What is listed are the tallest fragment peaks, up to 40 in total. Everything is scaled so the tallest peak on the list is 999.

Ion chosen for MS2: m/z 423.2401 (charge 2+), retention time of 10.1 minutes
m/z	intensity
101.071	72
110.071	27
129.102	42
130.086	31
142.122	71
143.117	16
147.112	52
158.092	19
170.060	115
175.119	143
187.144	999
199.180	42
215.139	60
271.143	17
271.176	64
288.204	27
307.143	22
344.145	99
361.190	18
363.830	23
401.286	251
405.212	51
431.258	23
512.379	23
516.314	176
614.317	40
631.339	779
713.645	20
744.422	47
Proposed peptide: TIDDLLR
P(correct): 50%
Next best: TLDDILR - 50%
Neutral mass: 844.466 Da
Labelled peaks (top candidate):
175.119	y1+
288.204	y2+
401.286	y3+
516.314	y4+
631.339	y5+
744.422	y6+
215.139	b2+
158.092	y1-NH3+
271.176	y2-NH3+
614.317	y5-NH3+
187.144	a2+
344.145	int IDD

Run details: Proteolysis: trypsin. Instrument for these spectra: Orbitrap Fusion Lumos.